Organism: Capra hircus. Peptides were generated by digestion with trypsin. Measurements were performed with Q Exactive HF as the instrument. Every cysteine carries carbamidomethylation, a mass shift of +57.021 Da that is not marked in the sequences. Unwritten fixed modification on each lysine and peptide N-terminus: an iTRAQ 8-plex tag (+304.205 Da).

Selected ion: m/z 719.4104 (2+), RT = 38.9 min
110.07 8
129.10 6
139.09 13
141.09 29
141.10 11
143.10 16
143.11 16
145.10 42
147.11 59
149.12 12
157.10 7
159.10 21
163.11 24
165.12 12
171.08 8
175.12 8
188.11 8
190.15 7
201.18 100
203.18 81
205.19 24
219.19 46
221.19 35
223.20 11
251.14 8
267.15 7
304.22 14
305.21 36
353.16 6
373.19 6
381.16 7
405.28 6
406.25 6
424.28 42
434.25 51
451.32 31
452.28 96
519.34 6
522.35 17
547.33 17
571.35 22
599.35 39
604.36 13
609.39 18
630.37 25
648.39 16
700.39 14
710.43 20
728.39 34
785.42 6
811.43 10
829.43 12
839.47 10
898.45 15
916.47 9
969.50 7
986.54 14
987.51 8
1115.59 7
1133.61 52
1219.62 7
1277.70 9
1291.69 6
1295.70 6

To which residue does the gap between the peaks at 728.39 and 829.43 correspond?
They sit 101.04 apart, and that matches threonine (T) (residue mass 101.05).

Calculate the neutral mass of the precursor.
1436.806 Da, from (m/z − 1.00728) × 2.

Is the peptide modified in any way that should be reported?
Modifications to report: none.

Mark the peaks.
451.32 is y1, 522.35 is y2, 609.39 is y3, 710.43 is y4, 839.47 is y5, 986.54 is y6, 452.28 is b1, 599.35 is b2, 728.39 is b3, 829.43 is b4, 916.47 is b5, 987.51 is b6, 811.43 is b4-H2O, 898.45 is b5-H2O, 969.50 is b6-H2O, 424.28 is a1, 571.35 is a2, 700.39 is a3, 305.21 is cleaved tag

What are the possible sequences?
{"FFETSAK": "very strong"}

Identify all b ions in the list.
b1, b2, b3, b4, b5 and b6.

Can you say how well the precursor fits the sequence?
The computed m/z is 719.4135; the error is therefore -4.3 ppm.

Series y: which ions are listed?
y1, y2, y3, y4, y5 and y6.

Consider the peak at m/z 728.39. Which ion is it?
m/z 728.39 is assigned as b3, that is, the first 3 residues (FFE), charge 1+.